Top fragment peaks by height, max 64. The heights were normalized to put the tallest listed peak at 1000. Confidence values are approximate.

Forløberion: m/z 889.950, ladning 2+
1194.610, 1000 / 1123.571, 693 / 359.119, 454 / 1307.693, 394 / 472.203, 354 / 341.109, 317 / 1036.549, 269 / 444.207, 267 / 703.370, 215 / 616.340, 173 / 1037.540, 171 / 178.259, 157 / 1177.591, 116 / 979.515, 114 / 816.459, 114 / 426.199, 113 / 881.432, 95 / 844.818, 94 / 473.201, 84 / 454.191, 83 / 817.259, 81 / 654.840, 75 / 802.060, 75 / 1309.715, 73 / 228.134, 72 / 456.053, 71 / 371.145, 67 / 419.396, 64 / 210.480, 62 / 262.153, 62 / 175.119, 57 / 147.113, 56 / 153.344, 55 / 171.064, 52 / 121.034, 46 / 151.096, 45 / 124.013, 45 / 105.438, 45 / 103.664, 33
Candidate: EDNLIASGYLSPEKSR
Chance of being right: 99%
Other contenders: nothing close
Modifications: none
Monoisotopic mass: 1777.8846 Da
Cleavages seen: 11 of 15
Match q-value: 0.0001
Peaks accounted for: 175.119 (y_1+), 228.134 (int NL), 262.153 (y_2+), 341.109 (b_3-H2O+), 359.119 (b_3+), 444.207 (a_4+), 454.191 (b_4-H2O+), 472.203 (b_4+), 616.340 (y_5+), 703.370 (y_6+), 816.459 (y_7+), 881.432 (precursor-NH3++), 979.515 (y_8+), 1036.549 (y_9+), 1123.571 (y_10+), 1177.591 (y_11-NH3+), 1194.610 (y_11+), 1307.693 (y_12+)

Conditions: Experimental condition: organism: Saccharomyces cerevisiae. Digestion of the proteins employed trypsin. The data were collected using HCD fragmentation.